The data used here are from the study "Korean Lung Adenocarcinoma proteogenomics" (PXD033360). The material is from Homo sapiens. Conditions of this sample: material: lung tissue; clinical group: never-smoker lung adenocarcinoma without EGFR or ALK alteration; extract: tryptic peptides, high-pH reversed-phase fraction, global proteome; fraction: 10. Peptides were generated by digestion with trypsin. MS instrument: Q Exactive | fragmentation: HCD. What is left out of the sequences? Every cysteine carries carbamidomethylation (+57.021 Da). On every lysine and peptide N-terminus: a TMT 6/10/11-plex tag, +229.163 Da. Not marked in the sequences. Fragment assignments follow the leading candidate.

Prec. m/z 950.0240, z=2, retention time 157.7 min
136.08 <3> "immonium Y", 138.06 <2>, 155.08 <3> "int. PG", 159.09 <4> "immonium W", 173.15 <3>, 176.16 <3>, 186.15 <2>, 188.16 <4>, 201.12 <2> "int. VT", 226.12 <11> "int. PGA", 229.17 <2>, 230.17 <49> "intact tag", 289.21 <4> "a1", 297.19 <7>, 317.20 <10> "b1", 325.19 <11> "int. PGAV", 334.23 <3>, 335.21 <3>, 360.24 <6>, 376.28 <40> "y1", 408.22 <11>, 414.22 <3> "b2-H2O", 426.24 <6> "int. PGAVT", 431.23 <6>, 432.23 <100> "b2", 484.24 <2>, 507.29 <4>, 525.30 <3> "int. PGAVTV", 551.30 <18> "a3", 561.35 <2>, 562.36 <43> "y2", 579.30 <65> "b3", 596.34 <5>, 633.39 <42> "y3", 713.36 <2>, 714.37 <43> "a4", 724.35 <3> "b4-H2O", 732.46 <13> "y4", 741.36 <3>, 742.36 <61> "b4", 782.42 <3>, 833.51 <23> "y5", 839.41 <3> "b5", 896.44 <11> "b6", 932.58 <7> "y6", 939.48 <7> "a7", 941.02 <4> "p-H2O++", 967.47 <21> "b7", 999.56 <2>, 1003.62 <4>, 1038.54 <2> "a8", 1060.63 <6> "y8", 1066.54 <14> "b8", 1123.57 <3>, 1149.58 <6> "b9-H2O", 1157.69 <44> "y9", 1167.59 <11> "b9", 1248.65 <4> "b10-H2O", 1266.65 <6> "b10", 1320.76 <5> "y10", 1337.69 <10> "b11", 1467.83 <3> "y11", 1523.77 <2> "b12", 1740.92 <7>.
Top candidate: SDFYPGAVTVAWK
Confidence: secure, 99%
Alternatives: none
PTMs: only the fixed ones; Elemental formula: C85[13C]8H137N17[15N]2O23; Theoretical neutral mass: 1898.0344 Da; Share of listed intensity explained: 89%; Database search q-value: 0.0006; Neutral mass: 1898.033 Da; Cleavage: one end was not made by the enzyme